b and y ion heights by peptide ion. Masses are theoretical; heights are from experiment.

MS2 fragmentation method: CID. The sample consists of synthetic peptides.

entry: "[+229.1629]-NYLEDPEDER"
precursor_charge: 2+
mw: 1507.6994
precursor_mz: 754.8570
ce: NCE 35
ms2:
- [304.16, 0.190, "y(2)"]
- [344.21, 0.020, "b(1)"]
- [419.19, 0.030, "y(3)"]
- [507.28, 0.040, "b(2)"]
- [620.36, 0.050, "b(3)"]
- [645.28, 0.900, "y(5)"]
- [864.43, 1.000, "b(5)"]
- [1002.44, 0.020, "y(8)"]
- [1090.53, 0.020, "b(7)"]
- [1165.50, 0.020, "y(9)"]
- [1205.55, 0.200, "b(8)"]
- [1334.59, 0.020, "b(9)"]

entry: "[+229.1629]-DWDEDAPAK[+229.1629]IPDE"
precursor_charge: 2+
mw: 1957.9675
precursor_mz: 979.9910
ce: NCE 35
ms2:
- [345.20, 0.070, "b(1)"]
- [360.14, 0.020, "y(3)"]
- [473.22, 0.010, "y(4)"]
- [531.28, 0.030, "b(2)"]
- [646.30, 0.330, "b(3)"]
- [743.88, 0.590, "b(9) 2+"]
- [775.35, 0.080, "b(4)"]
- [800.42, 0.850, "b(10) 2+"]
- [807.90, 0.020, "y(12) 2+"]
- [830.48, 0.040, "y(5)"]
- [848.95, 0.030, "b(11) 2+"]
- [890.37, 0.820, "b(5)"]
- [901.52, 0.050, "y(6)"]
- [906.46, 1.000, "b(12) 2+"]
- [961.41, 0.220, "b(6)"]
- [998.57, 0.120, "y(7)"]
- [1058.46, 0.010, "b(7)"]
- [1069.61, 0.450, "y(8)"]
- [1129.50, 0.040, "b(8)"]
- [1184.64, 0.040, "y(9)"]
- [1313.68, 0.140, "y(10)"]
- [1428.71, 0.020, "y(11)"]
- [1486.76, 0.030, "b(9)"]
- [1599.84, 0.040, "b(10)"]
- [1614.78, 0.060, "y(12)"]

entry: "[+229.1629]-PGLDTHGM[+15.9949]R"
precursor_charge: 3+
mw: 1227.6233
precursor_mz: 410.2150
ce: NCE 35
ms2:
- [175.12, 0.027, "y(1)"]
- [258.62, 0.123, "y(4) 2+"]
- [309.14, 1.000, "y(5) 2+"]
- [322.15, 0.014, "y(2)"]
- [327.22, 0.014, "b(1)"]
- [366.66, 0.014, "y(6) 2+"]
- [379.18, 0.274, "y(3)"]
- [384.24, 0.055, "b(2)"]
- [425.73, 0.041, "b(6) 2+"]
- [454.25, 0.027, "b(7) 2+"]
- [497.33, 0.055, "b(3)"]
- [516.23, 0.055, "y(4)"]
- [527.76, 0.027, "b(8) 2+"]
- [612.36, 0.753, "b(4)"]
- [617.28, 0.014, "y(5)"]
- [713.40, 0.082, "b(5)"]

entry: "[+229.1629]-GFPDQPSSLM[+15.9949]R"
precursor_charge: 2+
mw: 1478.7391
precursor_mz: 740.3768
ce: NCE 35
ms2:
- [287.19, 0.040, "b(1)"]
- [434.26, 0.160, "b(2)"]
- [435.24, 0.020, "y(3)"]
- [646.34, 1.000, "b(4)"]
- [774.40, 0.110, "b(5)"]
- [834.41, 0.460, "y(7)"]
- [958.48, 0.020, "b(7)"]
- [1045.52, 0.020, "b(8)"]
- [1046.49, 0.130, "y(9)"]
- [1158.60, 0.020, "b(9)"]
- [1193.56, 0.010, "y(10)"]
- [1305.63, 0.020, "b(10)"]

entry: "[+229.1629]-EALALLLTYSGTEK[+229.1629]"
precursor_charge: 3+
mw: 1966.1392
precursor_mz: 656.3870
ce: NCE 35
ms2:
- [375.71, 0.056, "y(5) 2+"]
- [376.28, 1.000, "y(1)"]
- [457.25, 0.056, "y(6) 2+"]
- [505.32, 0.528, "y(2)"]
- [507.77, 0.111, "y(7) 2+"]
- [543.33, 0.194, "b(3)"]
- [564.31, 0.056, "y(8) 2+"]
- [606.37, 0.361, "y(3)"]
- [614.37, 0.139, "b(4)"]
- [620.85, 0.111, "y(9) 2+"]
- [663.39, 0.472, "y(4)"]
- [677.39, 0.111, "y(10) 2+"]
- [712.91, 0.056, "y(11) 2+"]
- [727.46, 0.111, "b(5)"]
- [750.42, 0.416, "y(5)"]
- [769.46, 0.056, "y(12) 2+"]
- [804.97, 0.056, "y(13) 2+"]
- [840.54, 0.167, "b(6)"]
- [913.48, 0.139, "y(6)"]
- [953.62, 0.194, "b(7)"]
- [1054.67, 0.111, "b(8)"]

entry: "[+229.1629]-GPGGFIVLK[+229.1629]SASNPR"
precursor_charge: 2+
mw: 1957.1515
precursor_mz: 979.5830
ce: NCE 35
ms2:
- [287.19, 0.040, "b(1)"]
- [386.21, 0.020, "y(3)"]
- [441.27, 0.060, "b(3)"]
- [473.25, 0.050, "y(4)"]
- [494.79, 0.020, "y(7) 2+"]
- [498.29, 0.140, "b(4)"]
- [544.28, 0.100, "y(5)"]
- [551.33, 0.020, "y(8) 2+"]
- [600.87, 0.030, "y(9) 2+"]
- [631.32, 0.330, "y(6)"]
- [645.36, 0.460, "b(5)"]
- [657.41, 0.040, "y(10) 2+"]
- [664.43, 0.160, "b(9) 2+"]
- [707.94, 0.090, "b(10) 2+"]
- [730.94, 0.030, "y(11) 2+"]
- [743.46, 0.140, "b(11) 2+"]
- [758.44, 0.440, "b(6)"]
- [759.45, 0.150, "y(12) 2+"]
- [786.98, 0.130, "b(12) 2+"]
- [787.96, 0.100, "y(13) 2+"]
- [836.49, 0.910, "y(14) 2+"]
- [844.00, 1.000, "b(13) 2+"]
- [857.51, 0.520, "b(7)"]
- [892.53, 0.280, "b(14) 2+"]
- [988.57, 0.260, "y(7)"]
- [1101.66, 0.550, "y(8)"]
- [1200.73, 0.670, "y(9)"]
- [1313.81, 0.310, "y(10)"]
- [1327.85, 0.250, "b(9)"]
- [1414.88, 0.060, "b(10)"]
- [1460.88, 0.100, "y(11)"]
- [1485.92, 0.060, "b(11)"]
- [1517.90, 0.090, "y(12)"]
- [1572.95, 0.070, "b(12)"]
- [1574.92, 0.060, "y(13)"]
- [1671.97, 0.330, "y(14)"]
- [1686.99, 0.240, "b(13)"]
- [1784.05, 0.110, "b(14)"]

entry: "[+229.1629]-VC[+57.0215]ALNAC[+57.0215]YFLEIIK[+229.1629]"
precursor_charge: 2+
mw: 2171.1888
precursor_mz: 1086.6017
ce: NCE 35
ms2:
- [329.24, 0.140, "b(1)"]
- [376.28, 0.620, "y(1)"]
- [489.27, 1.000, "b(2)"]
- [560.31, 0.580, "b(3)"]
- [602.44, 0.620, "y(3)"]
- [673.39, 0.690, "b(4)"]
- [693.39, 0.010, "y(9) 2+"]
- [731.49, 0.610, "y(4)"]
- [787.43, 0.880, "b(5)"]
- [844.57, 0.500, "y(5)"]
- [858.47, 0.670, "b(6)"]
- [922.49, 0.050, "y(13) 2+"]
- [991.64, 0.600, "y(6)"]
- [1018.50, 0.610, "b(7)"]
- [1154.70, 0.510, "y(7)"]
- [1181.56, 0.680, "b(8)"]
- [1314.73, 0.780, "y(8)"]
- [1328.63, 0.650, "b(9)"]
- [1385.77, 0.780, "y(9)"]
- [1441.72, 0.550, "b(10)"]
- [1499.81, 0.810, "y(10)"]
- [1570.76, 0.930, "b(11)"]
- [1612.90, 0.320, "y(11)"]
- [1683.93, 0.790, "y(12)"]
- [1796.93, 0.530, "b(13)"]
- [1843.96, 0.510, "y(13)"]

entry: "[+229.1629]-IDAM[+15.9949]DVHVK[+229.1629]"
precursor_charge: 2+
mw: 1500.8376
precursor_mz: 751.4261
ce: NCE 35
ms2:
- [343.25, 0.080, "b(1)"]
- [376.28, 0.450, "y(1)"]
- [458.28, 0.430, "b(2)"]
- [475.34, 0.200, "y(2)"]
- [514.26, 0.030, "b(7) 2+"]
- [522.79, 0.080, "y(7) 2+"]
- [529.32, 0.030, "b(3)"]
- [580.30, 0.080, "y(8) 2+"]
- [612.40, 0.210, "y(3)"]
- [676.35, 0.070, "b(4)"]
- [711.47, 1.000, "y(4)"]
- [791.38, 0.400, "b(5)"]
- [826.50, 0.090, "y(5)"]
- [890.45, 0.120, "b(6)"]
- [973.53, 0.030, "y(6)"]
- [1027.51, 0.140, "b(7)"]
- [1044.57, 0.320, "y(7)"]
- [1126.58, 0.200, "b(8)"]
- [1159.60, 0.130, "y(8)"]

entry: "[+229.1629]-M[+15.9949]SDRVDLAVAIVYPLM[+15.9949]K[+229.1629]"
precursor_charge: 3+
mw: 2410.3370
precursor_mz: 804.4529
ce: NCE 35
ms2:
- [367.23, 0.174, "y(4) 2+"]
- [368.19, 0.014, "b(4) 2+"]
- [376.28, 0.159, "y(1)"]
- [377.21, 0.058, "b(1)"]
- [417.72, 0.029, "b(5) 2+"]
- [448.76, 0.174, "y(5) 2+"]
- [475.23, 0.116, "b(6) 2+"]
- [523.31, 0.072, "y(2)"]
- [531.78, 0.029, "b(7) 2+"]
- [554.84, 0.029, "y(7) 2+"]
- [567.29, 0.058, "b(8) 2+"]
- [579.26, 0.029, "b(3)"]
- [590.35, 0.029, "y(8) 2+"]
- [616.83, 0.130, "b(9) 2+"]
- [636.40, 0.058, "y(3)"]
- [639.89, 0.029, "y(9) 2+"]
- [652.35, 0.449, "b(10) 2+"]
- [675.41, 0.043, "y(10) 2+"]
- [708.89, 0.855, "b(11) 2+"]
- [731.95, 0.072, "y(11) 2+"]
- [733.45, 0.841, "y(4)"]
- [735.37, 0.101, "b(4)"]
- [758.42, 0.884, "b(12) 2+"]
- [789.46, 0.130, "y(12) 2+"]
- [834.43, 0.029, "b(5)"]
- [839.96, 1.000, "b(13) 2+"]
- [888.48, 0.043, "b(14) 2+"]
- [896.51, 0.420, "y(5)"]
- [917.05, 0.029, "y(14) 2+"]
- [945.02, 0.072, "b(15) 2+"]
- [974.56, 0.014, "y(15) 2+"]
- [995.58, 0.145, "y(6)"]
- [1018.08, 0.058, "y(16) 2+"]
- [1018.54, 0.072, "b(16) 2+"]
- [1062.55, 0.014, "b(7)"]
- [1108.66, 0.043, "y(7)"]
- [1133.58, 0.014, "b(8)"]
- [1179.70, 0.029, "y(8)"]
- [1232.65, 0.029, "b(9)"]
- [1303.69, 0.029, "b(10)"]
- [1416.77, 0.029, "b(11)"]
- [1462.89, 0.029, "y(11)"]
- [1515.84, 0.043, "b(12)"]
- [1678.90, 0.029, "b(13)"]

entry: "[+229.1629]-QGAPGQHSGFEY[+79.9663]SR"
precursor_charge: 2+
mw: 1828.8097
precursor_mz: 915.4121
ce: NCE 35
ms2:
- [262.15, 0.020, "y(2)"]
- [358.23, 0.300, "b(1)"]
- [415.25, 0.290, "b(2)"]
- [453.24, 0.030, "b(7) 2+"]
- [463.18, 0.030, "y(7) 2+"]
- [486.29, 0.750, "b(3)"]
- [496.76, 0.020, "b(8) 2+"]
- [505.18, 0.180, "y(3)"]
- [525.27, 0.010, "b(9) 2+"]
- [583.34, 0.050, "b(4)"]
- [595.73, 0.020, "y(9) 2+"]
- [598.80, 0.140, "b(10) 2+"]
- [624.25, 0.080, "y(10) 2+"]
- [634.22, 0.060, "y(4)"]
- [640.36, 0.090, "b(5)"]
- [663.33, 0.060, "b(11) 2+"]
- [672.77, 0.100, "y(11) 2+"]
- [708.29, 0.010, "y(12) 2+"]
- [736.80, 0.050, "y(13) 2+"]
- [768.42, 0.280, "b(6)"]
- [781.29, 0.150, "y(5)"]
- [784.84, 0.140, "b(12) 2+"]
- [828.36, 0.210, "b(13) 2+"]
- [838.31, 0.420, "y(6)"]
- [905.48, 0.340, "b(7)"]
- [925.35, 0.160, "y(7)"]
- [992.51, 0.120, "b(8)"]
- [1049.53, 0.050, "b(9)"]
- [1062.40, 0.140, "y(8)"]
- [1196.60, 0.090, "b(10)"]
- [1247.48, 0.210, "y(10)"]
- [1325.64, 0.150, "b(11)"]
- [1344.54, 1.000, "y(11)"]
- [1415.57, 0.020, "y(12)"]
- [1472.60, 0.160, "y(13)"]
- [1568.67, 0.010, "b(12)"]
- [1655.71, 0.060, "b(13)"]

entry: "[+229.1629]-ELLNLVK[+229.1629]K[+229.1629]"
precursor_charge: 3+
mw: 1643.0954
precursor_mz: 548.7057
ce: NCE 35
ms2:
- [188.64, 0.030, "y(1) 2+"]
- [359.21, 0.340, "b(1)"]
- [367.27, 0.150, "y(2) 2+"]
- [376.28, 0.300, "y(1)"]
- [416.80, 0.240, "y(3) 2+"]
- [472.30, 0.290, "b(2)"]
- [473.35, 0.240, "y(4) 2+"]
- [530.37, 0.240, "y(5) 2+"]
- [585.38, 0.220, "b(3)"]
- [586.91, 0.360, "y(6) 2+"]
- [634.92, 0.450, "b(7) 2+"]
- [643.45, 1.000, "y(7) 2+"]
- [699.42, 0.390, "b(4)"]
- [733.53, 0.270, "y(2)"]
- [812.51, 0.200, "b(5)"]
- [832.60, 0.100, "y(3)"]
- [911.58, 0.120, "b(6)"]
- [945.69, 0.030, "y(4)"]
- [1059.73, 0.040, "y(5)"]

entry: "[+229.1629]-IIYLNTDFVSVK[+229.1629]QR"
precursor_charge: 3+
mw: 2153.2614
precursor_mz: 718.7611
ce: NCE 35
ms2:
- [303.18, 0.020, "y(2)"]
- [330.72, 0.020, "y(3) 2+"]
- [343.25, 0.170, "b(1)"]
- [380.26, 0.020, "y(4) 2+"]
- [456.34, 0.160, "b(2)"]
- [473.31, 0.040, "y(6) 2+"]
- [546.84, 1.000, "y(7) 2+"]
- [604.35, 0.050, "y(8) 2+"]
- [619.40, 0.170, "b(3)"]
- [660.44, 0.050, "y(3)"]
- [711.90, 0.020, "y(10) 2+"]
- [732.49, 0.130, "b(4)"]
- [759.50, 0.040, "y(4)"]
- [768.44, 0.110, "y(11) 2+"]
- [846.54, 0.220, "y(5)"]
- [849.97, 0.310, "y(12) 2+"]
- [906.51, 0.570, "y(13) 2+"]
- [926.55, 0.070, "b(12) 2+"]
- [945.60, 0.060, "y(6)"]
- [947.58, 0.030, "b(6)"]
- [990.58, 0.110, "b(13) 2+"]
- [1062.60, 0.450, "b(7)"]
- [1092.67, 0.050, "y(7)"]
- [1207.70, 0.020, "y(8)"]
- [1209.67, 0.050, "b(8)"]
- [1308.75, 0.040, "y(9)"]
- [1422.79, 0.030, "y(10)"]

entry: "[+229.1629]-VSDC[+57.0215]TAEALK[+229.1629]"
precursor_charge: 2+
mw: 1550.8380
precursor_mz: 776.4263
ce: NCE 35
ms2:
- [329.24, 0.200, "b(1)"]
- [376.28, 0.360, "y(1)"]
- [416.27, 0.100, "b(2)"]
- [489.36, 0.220, "y(2)"]
- [531.30, 1.000, "b(3)"]
- [560.40, 0.420, "y(3)"]
- [689.44, 0.170, "y(4)"]
- [691.33, 0.230, "b(4)"]
- [760.48, 0.170, "y(5)"]
- [792.38, 0.120, "b(5)"]
- [861.52, 0.140, "y(6)"]
- [863.41, 0.150, "b(6)"]
- [992.46, 0.430, "b(7)"]
- [1021.55, 0.930, "y(7)"]
- [1063.49, 0.320, "b(8)"]
- [1136.58, 0.120, "y(8)"]
- [1176.58, 0.280, "b(9)"]
- [1223.61, 0.450, "y(9)"]

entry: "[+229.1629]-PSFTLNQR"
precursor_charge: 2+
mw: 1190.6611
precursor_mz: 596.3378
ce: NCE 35
ms2:
- [175.12, 0.110, "y(1)"]
- [303.18, 0.070, "y(2)"]
- [327.22, 0.010, "b(1)"]
- [414.26, 0.240, "b(2)"]
- [417.22, 0.110, "y(3)"]
- [530.30, 0.190, "y(4)"]
- [561.32, 0.460, "b(3)"]
- [631.35, 0.320, "y(5)"]
- [662.37, 0.950, "b(4)"]
- [775.46, 1.000, "b(5)"]
- [778.42, 0.310, "y(6)"]
- [865.45, 0.360, "y(7)"]
- [889.50, 0.710, "b(6)"]
- [1017.56, 0.560, "b(7)"]